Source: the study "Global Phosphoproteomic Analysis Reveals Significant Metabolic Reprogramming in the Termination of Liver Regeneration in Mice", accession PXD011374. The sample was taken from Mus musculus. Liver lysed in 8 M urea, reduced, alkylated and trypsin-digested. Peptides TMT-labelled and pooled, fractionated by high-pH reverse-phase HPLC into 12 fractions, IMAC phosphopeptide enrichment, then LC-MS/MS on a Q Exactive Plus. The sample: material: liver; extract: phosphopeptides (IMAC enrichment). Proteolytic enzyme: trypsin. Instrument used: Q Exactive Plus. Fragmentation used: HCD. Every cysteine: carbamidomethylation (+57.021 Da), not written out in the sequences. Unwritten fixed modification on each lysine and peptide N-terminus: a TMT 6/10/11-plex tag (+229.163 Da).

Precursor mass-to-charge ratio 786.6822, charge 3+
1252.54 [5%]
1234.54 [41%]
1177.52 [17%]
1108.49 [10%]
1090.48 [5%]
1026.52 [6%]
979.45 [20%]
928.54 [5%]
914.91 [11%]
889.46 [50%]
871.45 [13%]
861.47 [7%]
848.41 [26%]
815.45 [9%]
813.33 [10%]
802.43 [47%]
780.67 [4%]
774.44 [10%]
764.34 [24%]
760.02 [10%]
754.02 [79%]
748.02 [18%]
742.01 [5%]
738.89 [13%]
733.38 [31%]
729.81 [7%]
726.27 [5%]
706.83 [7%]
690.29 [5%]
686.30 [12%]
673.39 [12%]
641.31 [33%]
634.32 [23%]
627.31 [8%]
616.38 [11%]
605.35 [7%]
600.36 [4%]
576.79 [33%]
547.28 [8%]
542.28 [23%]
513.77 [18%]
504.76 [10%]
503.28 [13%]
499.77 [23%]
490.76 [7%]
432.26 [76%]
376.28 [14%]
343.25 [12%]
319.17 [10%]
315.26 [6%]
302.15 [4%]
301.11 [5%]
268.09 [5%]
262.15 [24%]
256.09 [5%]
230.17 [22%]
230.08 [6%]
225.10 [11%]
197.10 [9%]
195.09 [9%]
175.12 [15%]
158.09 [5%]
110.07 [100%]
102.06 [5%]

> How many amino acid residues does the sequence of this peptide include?
It has 19 residues.

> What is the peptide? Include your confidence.
  ICIGESHGS[+79.9663]EMDVSDLGSR | 0.99

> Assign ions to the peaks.
175.12  y1
262.15  y2
319.17  y3
432.26  y4
547.28  y5
634.32  y6
733.38  y7
848.41  y8
979.45  y9
1108.49  y10
343.25  b1
503.28  b2
673.39  b4
802.43  b5
889.46  b6
1026.52  b7
513.77  b7²⁺
542.28  b8²⁺
690.29  b10²⁺
813.33  b12²⁺
158.09  y1-NH3
302.15  y3-NH3
1090.48  y10-H2O
1177.52  y11-H3PO4
1234.54  y12-H3PO4
686.30  y13-H3PO4²⁺
729.81  y14-H3PO4²⁺
871.45  b6-H2O
504.76  b7-H2O²⁺
576.79  b9-H3PO4²⁺
641.31  b10-H3PO4²⁺
706.83  b11-H3PO4²⁺
764.34  b12-H3PO4²⁺
914.91  b15-H3PO4²⁺
315.26  a1
774.44  a5
861.47  a6
754.02  parent-H3PO4³⁺
780.67  parent-H2O³⁺
195.09  internal HG
197.10  internal SH-CO
225.10  internal SH
102.06  E immonium
110.07  H immonium
230.17  cleaved tag

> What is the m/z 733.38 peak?
m/z 733.38: y7, the last 7 residues (VSDLGSR), charge 1+.

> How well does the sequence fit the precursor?
Error +0.7 ppm vs. calculated m/z 786.6817.

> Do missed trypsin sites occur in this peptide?
The peptide contains none.

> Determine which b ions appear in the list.
b1, b2, b4, b5, b6, b7, b8, b10 and b12.